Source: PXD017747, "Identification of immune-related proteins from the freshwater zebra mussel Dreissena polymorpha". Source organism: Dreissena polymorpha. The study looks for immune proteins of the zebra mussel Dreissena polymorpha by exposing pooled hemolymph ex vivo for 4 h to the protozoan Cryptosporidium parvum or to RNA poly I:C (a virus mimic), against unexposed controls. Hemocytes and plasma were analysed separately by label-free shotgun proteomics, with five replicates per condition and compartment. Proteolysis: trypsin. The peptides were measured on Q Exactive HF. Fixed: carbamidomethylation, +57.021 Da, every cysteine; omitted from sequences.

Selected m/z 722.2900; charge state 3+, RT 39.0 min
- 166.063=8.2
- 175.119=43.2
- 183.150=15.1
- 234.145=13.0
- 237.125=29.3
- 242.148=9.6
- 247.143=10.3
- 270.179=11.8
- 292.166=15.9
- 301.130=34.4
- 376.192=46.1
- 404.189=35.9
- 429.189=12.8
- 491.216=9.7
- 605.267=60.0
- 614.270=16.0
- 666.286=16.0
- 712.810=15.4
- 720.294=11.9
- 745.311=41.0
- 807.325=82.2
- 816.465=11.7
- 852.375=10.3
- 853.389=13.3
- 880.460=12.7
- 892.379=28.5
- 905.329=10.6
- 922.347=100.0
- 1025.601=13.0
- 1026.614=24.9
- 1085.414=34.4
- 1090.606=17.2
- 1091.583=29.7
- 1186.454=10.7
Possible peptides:
#1 YHQGQMFSTYDSDNDSNR (99%)
Formula: C89H125N27O35S
Theoretical neutral mass: 2163.8552 Da
Mass error: -3.2 ppm
Explained intensity: 63%
Cleavages seen: 14 of 17
Source protein: Fibrinogen C-terminal domain-containing protein (DPMN_165562, A0A9D4EXU6)
Residues: 331-348
Taxon: Dreissena polymorpha
Neutral mass: 2163.848 Da
Order taken from the database: Y1-H2, G4-Q5, S16-N17
Marked peaks:
ion	m/z
y1	175.119
b2	301.130
y3	376.192
b3	429.189
y4	491.216
y5	605.267
b5	614.270
y6	720.294
b6	745.311
y7	807.325
b7	892.379
y8-17	905.329
y8	922.347
y9	1085.414
y10	1186.454